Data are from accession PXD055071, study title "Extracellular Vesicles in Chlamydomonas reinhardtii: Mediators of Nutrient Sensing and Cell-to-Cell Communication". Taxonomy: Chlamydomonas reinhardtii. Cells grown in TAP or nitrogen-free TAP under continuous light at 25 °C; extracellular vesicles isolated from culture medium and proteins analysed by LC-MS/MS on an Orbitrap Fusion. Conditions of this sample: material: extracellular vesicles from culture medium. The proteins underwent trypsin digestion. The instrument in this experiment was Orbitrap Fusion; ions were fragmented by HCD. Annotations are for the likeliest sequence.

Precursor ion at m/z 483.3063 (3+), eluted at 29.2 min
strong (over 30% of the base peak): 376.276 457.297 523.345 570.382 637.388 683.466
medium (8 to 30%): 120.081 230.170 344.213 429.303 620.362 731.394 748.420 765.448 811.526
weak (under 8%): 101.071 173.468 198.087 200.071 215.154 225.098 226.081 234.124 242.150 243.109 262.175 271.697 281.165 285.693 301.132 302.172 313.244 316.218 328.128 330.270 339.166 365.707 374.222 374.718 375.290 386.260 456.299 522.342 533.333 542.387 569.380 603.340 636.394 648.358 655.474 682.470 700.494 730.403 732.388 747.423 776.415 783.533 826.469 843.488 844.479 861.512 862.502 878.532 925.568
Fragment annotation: 376.276 (y1); 523.345 (y2); 262.175 (y2++); 637.388 (y3); 765.448 (y4); 878.532 (y5); 344.213 (b1); 457.297 (b2); 570.382 (b3); 683.466 (b4); 811.526 (b5); 925.568 (b6); 620.362 (y3-NH3); 748.420 (y4-NH3); 861.512 (y5-NH3); 316.218 (a1); 429.303 (a2); 542.387 (a3); 655.474 (a4); 783.533 (a5); 242.150 (LQ internal); 243.109 (QN internal); 101.071 (Imm-Q); 120.081 (Imm-F); 230.170 (cleaved tag)
Sequence: (+229.16)-NILLQNFK(+229.16) - 0.99
Modified residues: a TMT 6/10/11-plex tag on the N-terminus and a TMT 6/10/11-plex tag on K8
Formula: C62[13C]8H116N14[15N]2O16
Theoretical neutral mass: 1446.8964 Da
Intensity explained: 83%
Cleavages seen: 7 of 7
Taxon: Chlamydomonas reinhardtii